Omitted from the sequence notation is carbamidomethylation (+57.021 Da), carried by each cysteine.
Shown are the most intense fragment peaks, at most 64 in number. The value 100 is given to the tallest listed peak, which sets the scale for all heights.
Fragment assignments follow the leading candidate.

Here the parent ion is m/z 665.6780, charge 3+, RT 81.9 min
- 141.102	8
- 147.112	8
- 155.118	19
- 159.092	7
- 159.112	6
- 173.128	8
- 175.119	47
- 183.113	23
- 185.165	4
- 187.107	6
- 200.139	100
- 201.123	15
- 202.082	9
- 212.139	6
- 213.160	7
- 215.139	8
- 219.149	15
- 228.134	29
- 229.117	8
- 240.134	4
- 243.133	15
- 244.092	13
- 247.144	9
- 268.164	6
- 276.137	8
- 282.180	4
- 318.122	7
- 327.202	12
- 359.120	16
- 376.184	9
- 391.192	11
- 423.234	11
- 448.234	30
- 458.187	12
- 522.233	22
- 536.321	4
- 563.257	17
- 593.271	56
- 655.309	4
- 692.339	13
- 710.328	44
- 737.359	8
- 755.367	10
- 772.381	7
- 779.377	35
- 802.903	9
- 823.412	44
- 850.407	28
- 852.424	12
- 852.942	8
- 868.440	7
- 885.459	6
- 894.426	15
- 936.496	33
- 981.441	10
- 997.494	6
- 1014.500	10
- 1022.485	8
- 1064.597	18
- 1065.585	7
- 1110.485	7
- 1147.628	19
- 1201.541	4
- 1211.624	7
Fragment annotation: 175.119 = y1 +R, 448.234 = y3 +LC, 563.257 = y4 +D, 710.328 = y5 +F, 823.412 = y6 +L, 936.496 = y7 +L, 1064.597 = y8 +K, 1211.624 = y9 +M[+15.9949], 228.134 = b2 +NL, 327.202 = b3 +V, 318.122 = y2-NH3, 1147.628 = y9-CH4SO, 423.234 = b4-H2O, 200.139 = a2, 185.165 = int(LV-CO), 201.123 = int(DL-CO), 213.160 = int(LV), 229.117 = int(DL), 244.092 = int(NE), 276.137 = int(M[+15.9949]K), 359.120 = int(NED), 376.184 = int(LFD), 458.187 = int(VNED)
Matches:
1) NLVNEDVM[+15.9949]KLLFDLCR (probable, 90%)
Elemental formula: C86H143N23O27S2
Theoretical neutral mass: 1993.9965 Da
Share of listed intensity explained: 52%
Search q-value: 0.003
Organism: Dreissena polymorpha
Measured neutral mass: 1994.012 Da
Order not fixed by the main ion series: N1-L2, N4-V7, L14-C15

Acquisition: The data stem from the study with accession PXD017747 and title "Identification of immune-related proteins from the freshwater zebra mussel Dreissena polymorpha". Sampled organism(s): Dreissena polymorpha. Cleaved with trypsin. Acquisition instrument: Q Exactive HF.